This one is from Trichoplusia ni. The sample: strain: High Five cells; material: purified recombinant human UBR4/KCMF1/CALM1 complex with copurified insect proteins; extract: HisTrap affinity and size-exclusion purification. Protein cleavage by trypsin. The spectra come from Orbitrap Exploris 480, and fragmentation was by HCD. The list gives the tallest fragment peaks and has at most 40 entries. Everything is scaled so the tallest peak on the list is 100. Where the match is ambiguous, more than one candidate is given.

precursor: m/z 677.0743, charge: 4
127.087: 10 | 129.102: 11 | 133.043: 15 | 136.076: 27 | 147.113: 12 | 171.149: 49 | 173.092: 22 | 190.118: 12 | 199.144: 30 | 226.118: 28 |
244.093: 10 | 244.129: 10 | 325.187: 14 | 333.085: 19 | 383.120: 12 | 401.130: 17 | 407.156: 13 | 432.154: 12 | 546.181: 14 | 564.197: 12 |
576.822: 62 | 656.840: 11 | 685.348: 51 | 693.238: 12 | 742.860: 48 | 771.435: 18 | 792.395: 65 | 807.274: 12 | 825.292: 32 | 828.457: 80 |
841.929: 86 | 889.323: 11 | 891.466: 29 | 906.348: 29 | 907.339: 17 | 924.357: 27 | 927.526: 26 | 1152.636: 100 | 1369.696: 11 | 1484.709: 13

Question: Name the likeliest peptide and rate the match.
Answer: ESDSYENVVVVDGC[+57.0215]PQVGPERLEK
Assignment confidence: 0.99

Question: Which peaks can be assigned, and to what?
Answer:
m/z 147.113: y1
m/z 771.435: y6
m/z 828.457: y7
m/z 927.526: y8
m/z 1152.636: y10
m/z 576.822: y10²⁺
m/z 656.840: y11²⁺
m/z 1369.696: y12
m/z 685.348: y12²⁺
m/z 1484.709: y13
m/z 742.860: y13²⁺
m/z 792.395: y14²⁺
m/z 841.929: y15²⁺
m/z 891.466: y16²⁺
m/z 825.292: b7
m/z 924.357: b8
m/z 129.102: y1-H2O
m/z 401.130: b4-H2O
m/z 564.197: b5-H2O
m/z 693.238: b6-H2O
m/z 807.274: b7-H2O
m/z 906.348: b8-H2O
m/z 907.339: b8-NH3
m/z 171.149: VV-CO internal
m/z 199.144: VV internal
m/z 226.118: PQ internal
m/z 244.093: EN internal
m/z 325.187: PQV internal
m/z 333.085: DGC[+57.0215] internal
m/z 407.156: YEN internal
m/z 432.154: VDGC[+57.0215] internal
m/z 133.043: imm C(cam)
m/z 136.076: imm Y